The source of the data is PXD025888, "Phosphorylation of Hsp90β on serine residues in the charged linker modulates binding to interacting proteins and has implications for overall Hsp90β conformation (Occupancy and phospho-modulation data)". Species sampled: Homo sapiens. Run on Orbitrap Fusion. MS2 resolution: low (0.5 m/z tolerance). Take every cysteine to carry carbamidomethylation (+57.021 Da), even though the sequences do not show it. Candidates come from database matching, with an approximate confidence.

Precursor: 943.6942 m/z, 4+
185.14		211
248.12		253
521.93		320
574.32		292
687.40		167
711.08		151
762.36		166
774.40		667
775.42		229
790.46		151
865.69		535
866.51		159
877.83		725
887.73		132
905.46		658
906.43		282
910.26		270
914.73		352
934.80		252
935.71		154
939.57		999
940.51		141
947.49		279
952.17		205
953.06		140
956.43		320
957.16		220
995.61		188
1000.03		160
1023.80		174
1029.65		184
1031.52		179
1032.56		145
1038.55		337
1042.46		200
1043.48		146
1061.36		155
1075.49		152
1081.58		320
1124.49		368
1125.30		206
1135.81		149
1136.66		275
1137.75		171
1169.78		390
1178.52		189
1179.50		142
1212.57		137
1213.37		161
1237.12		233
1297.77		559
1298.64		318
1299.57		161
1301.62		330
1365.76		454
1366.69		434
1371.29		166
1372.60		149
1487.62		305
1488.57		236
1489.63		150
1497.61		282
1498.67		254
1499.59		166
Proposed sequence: K(+8)EK(+8)EEEELFPESER(+10)PEMLSEQEHMSISGSSAR(+10)
How sure: high
Other contenders: n/a
PTMs: a heavy SILAC label on K1, a heavy SILAC label on K3, a heavy SILAC label on R14 and a heavy SILAC label on R32; Monoisotopic mass: 3770.7489 Da; Share of listed intensity explained: 58%; Cleavages seen: 14 of 31; From protein: Poly(U)-binding-splicing factor PUF60 (PUF60, Q9UHX1); Protein positions: 417-448; Precursor neutral mass: 3770.748 Da
Matched peaks:
185.14: y1
248.12: b2-H2O
521.93: y10++
574.32: y6
687.40: y7
774.40: y8
775.42: y8 M+1
865.69: y23+++
905.46: y9
906.43: y9 M+1
914.73: y24+++
939.57: p-H2O++++
956.43: b23+++
1031.52: b8
1032.56: b8 M+1
1038.55: y27+++
1042.46: y10
1043.48: y10 M+1
1081.58: y28+++
1124.49: y29+++
1169.78: y30+++
1178.52: b9
1179.50: b9 M+1
1237.12: b20++
1297.77: y23++
1301.62: b21++
1365.76: b22++
1371.29: y24++
1497.61: y14-H2O
1498.67: y14-H2O M+1